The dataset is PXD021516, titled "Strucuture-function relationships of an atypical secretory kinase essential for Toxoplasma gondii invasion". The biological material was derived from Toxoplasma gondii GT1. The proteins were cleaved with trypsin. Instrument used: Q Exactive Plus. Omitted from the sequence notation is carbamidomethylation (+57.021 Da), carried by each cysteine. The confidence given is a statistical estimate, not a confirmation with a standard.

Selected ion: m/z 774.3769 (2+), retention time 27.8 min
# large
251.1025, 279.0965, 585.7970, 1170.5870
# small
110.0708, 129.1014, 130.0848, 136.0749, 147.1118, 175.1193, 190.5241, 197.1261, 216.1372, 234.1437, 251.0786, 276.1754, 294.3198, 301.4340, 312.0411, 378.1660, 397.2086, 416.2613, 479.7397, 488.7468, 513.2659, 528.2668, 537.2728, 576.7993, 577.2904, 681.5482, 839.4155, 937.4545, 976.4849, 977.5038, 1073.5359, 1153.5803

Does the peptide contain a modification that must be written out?
No, none to report.

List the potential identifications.
DYVPPHSNIQYSK [almost certain, 99%]

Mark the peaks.
147.11 (y1), 234.14 (y2), 397.21 (y3), 839.42 (y7), 976.48 (y8), 488.75 (y8++), 1073.54 (y9), 537.27 (y9++), 1170.59 (y10), 585.80 (y10++), 279.10 (b2), 378.17 (b3), 129.10 (y1-H2O), 130.08 (y1-NH3), 216.14 (y2-H2O), 479.74 (y8-H2O++), 528.27 (y9-H2O++), 1153.58 (y10-NH3), 576.80 (y10-H2O++), 577.29 (y10-NH3++), 251.10 (a2), 197.13 (internal-VP), 110.07 (H immonium), 136.07 (Y immonium)

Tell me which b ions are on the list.
b2 and b3.

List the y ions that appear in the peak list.
y1, y2, y3, y7, y8, y9 and y10.

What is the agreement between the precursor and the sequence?
Theory gives m/z 774.3781; the error is then -1.5 ppm.

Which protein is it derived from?
Putative peptidase M16, alpha subunit (TGGT1_202680, A0A125YN38), residues 123 to 135.